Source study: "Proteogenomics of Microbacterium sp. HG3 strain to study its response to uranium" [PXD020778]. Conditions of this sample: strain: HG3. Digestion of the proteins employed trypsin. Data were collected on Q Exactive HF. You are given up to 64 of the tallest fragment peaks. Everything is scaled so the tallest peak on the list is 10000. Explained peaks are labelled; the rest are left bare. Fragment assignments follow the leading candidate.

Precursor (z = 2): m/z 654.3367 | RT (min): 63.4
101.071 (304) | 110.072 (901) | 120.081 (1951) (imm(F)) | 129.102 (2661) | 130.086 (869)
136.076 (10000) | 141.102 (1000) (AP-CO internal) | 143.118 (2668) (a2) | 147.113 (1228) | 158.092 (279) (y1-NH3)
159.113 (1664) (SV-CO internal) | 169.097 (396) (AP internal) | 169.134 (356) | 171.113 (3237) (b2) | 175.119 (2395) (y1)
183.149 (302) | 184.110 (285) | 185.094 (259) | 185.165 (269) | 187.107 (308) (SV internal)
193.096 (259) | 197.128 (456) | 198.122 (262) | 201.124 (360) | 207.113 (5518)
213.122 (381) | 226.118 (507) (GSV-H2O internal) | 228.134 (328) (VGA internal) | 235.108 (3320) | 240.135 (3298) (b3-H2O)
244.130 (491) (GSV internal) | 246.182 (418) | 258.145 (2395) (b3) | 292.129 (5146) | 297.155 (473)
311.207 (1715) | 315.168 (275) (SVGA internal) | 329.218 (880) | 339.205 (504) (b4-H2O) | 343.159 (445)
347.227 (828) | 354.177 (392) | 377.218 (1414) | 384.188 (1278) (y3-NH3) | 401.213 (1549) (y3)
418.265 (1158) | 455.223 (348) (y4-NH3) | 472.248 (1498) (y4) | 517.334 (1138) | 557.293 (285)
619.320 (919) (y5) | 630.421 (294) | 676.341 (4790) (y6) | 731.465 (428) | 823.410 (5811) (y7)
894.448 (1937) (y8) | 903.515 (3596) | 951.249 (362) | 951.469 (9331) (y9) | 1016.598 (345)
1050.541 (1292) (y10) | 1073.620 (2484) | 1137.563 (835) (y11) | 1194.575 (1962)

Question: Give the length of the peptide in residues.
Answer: 13 residues long.

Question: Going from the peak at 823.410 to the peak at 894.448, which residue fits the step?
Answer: For a gap of 71.038, the match is alanine (A), with residue mass 71.037.

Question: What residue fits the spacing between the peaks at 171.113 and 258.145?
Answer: The difference is 87.032, which corresponds to serine (S), residue mass 87.032.

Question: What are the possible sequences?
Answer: IGSVGAFGFAPER
Estimated confidence: 90%
Likely also present: YAGLGDTIVATVK [z=2] - 147.113 (y1), 235.108 (b2), 246.182 (y2), 292.129 (b3), 347.227 (y3), 418.265 (y4), 517.334 (y5), 630.421 (y6), 731.465 (y7), 903.515 (y9), 1016.598 (y10), 1073.620 (y11)